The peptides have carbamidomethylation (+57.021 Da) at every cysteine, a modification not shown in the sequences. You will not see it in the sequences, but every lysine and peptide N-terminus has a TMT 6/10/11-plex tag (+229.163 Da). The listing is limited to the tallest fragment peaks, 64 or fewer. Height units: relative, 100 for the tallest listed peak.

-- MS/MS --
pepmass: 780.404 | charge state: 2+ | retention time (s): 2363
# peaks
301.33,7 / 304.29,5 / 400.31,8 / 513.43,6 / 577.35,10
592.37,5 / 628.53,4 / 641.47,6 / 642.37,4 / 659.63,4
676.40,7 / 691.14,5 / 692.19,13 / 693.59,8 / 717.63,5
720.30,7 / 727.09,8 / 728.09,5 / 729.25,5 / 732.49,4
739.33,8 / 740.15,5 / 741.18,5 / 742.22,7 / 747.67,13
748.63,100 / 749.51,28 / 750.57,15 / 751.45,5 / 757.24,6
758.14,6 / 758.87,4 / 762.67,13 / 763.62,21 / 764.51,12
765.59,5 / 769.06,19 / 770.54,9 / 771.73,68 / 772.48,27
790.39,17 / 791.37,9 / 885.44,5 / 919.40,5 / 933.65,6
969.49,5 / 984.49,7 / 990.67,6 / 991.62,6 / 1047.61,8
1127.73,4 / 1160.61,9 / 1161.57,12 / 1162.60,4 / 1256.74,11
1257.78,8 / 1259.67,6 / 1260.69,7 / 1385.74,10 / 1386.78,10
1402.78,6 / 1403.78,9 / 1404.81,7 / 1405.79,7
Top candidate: AVLQEYGHEER
How sure: 99%
Modifications: only the fixed ones; Elemental formula: C65[13C]4H107N18[15N]O22; Source protein: E3 ubiquitin-protein ligase TRIM32 (TRIM32, Q13049); Organism: Homo sapiens; Stretches of unproven order: none
Ion assignments: [(301.33, "b1"), (304.29, "y2"), (400.31, "b2"), (513.43, "b3"), (641.47, "b4"), (770.54, "b5"), (771.73, "parent-H2O²⁺"), (790.39, "y6"), (791.37, "y6 M+1"), (919.40, "y7"), (933.65, "b6"), (990.67, "b7"), (1047.61, "y8"), (1127.73, "b8"), (1160.61, "y9"), (1256.74, "b9"), (1257.78, "b9 M+1"), (1259.67, "y10"), (1385.74, "b10"), (1386.78, "b10 M+1")]

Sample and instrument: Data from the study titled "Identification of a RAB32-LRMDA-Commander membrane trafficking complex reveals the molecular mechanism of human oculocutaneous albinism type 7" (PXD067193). Sample from Homo sapiens. The peptides come from proteins digested with trypsin. The fragments were produced by CID. Fragment tolerance: 0.5 m/z.